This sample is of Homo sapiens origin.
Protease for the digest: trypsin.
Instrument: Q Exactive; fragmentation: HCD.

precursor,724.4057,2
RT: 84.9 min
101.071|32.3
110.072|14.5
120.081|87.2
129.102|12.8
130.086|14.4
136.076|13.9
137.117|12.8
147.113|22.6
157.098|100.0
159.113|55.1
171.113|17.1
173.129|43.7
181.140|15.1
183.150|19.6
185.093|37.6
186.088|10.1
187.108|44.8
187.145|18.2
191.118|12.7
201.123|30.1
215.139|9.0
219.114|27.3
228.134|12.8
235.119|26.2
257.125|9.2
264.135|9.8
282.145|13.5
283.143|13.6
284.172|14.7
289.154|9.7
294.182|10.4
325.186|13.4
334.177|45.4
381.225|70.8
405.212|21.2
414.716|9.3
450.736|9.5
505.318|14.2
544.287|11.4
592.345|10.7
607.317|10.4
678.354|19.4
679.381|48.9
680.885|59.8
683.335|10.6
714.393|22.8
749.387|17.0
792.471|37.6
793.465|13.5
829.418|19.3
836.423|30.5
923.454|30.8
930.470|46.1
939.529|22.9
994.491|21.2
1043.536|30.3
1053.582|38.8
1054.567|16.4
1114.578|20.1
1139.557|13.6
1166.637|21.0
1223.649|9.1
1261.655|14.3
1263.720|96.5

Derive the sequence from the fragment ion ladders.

The 2+ precursor at m/z 724.4057 corresponds to a neutral mass of 1446.797 Da.

Series: y; read from: C-terminus; start: water plus a proton (19.018):
y1 181.140: +162.122 = R(+6.02)
y? 505.318: +324.178 = a gap, left open
y? 592.345: +87.027 = S
y? 679.381: +87.036 = S
y? 792.471: +113.090 = L/I
y? 939.529: +147.058 = F
y? 1053.582: +114.053 = N
y? 1263.720: +210.138 = a gap that fits L/I + P (order open)
Going from the last y ion to the whole peptide (MH+): 184.08 = a gap that fits P + S (order open)

b ions, from the N-terminus, starting at a proton (1.007):
b2 185.093: +184.086 = a gap that fits P + S (order open)
b3 282.145: +97.052 = P

Given the precursor mass, the b ion at 282.145 and the y ion at 1053.582 break bonds that are 113.08 apart: L/I

Putting the steps together: {184.086}PLNFLSS{324.178}R[Label:13C(6)]. This is not a full sequence. Leu and Ile weigh the same, so both are written L.

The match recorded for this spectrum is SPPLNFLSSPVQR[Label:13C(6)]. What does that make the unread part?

SP accounts for the 184.086 gap (calc. 184.085).
PVQ accounts for the 324.178 gap (calc. 324.180).
Peptide mass: 1446.793 Da (calculated).

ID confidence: 0.99
Assigned peaks:
181.140 y1
505.318 y4
592.345 y5
679.381 y6
792.471 y7
939.529 y8
1053.582 y9
1263.720 y11
680.885 y12^2
185.093 b2
282.145 b3
264.135 b3-18
157.098 a2
325.186 internal-PLN
101.071 immonium Q
120.081 immonium F